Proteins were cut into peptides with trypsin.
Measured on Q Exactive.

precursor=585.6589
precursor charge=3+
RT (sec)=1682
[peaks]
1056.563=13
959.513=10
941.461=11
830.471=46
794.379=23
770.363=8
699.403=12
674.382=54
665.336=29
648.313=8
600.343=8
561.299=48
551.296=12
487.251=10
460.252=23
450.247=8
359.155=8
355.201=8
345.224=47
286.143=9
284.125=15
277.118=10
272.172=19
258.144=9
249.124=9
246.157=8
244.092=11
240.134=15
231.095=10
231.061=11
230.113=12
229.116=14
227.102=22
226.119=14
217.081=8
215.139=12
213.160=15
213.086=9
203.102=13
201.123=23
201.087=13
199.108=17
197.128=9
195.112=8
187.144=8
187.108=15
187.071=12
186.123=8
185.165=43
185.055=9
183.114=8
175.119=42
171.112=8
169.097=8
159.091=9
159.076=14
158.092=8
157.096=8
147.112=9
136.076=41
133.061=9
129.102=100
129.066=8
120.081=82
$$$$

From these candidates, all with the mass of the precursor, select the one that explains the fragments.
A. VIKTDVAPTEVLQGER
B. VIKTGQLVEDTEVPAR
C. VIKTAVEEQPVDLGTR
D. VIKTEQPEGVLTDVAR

D: VIKTEQPEGVLTDVAR. b and y ions with a match: 2 for A, 3 for B, 3 for C and 11 for D.

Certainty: firm, 99%
Peak annotations:
m/z 158.092: y1-17
m/z 175.119: y1
m/z 185.165: a2
m/z 213.160: b2
m/z 246.157: y2
m/z 284.125: internal-PEG
m/z 345.224: y3
m/z 359.155: internal-TEQ
m/z 460.252: y4
m/z 487.251: internal-KTEQ
m/z 561.299: y5
m/z 674.382: y6
m/z 699.403: b6
m/z 830.471: y8
m/z 959.513: y9
m/z 1056.563: y10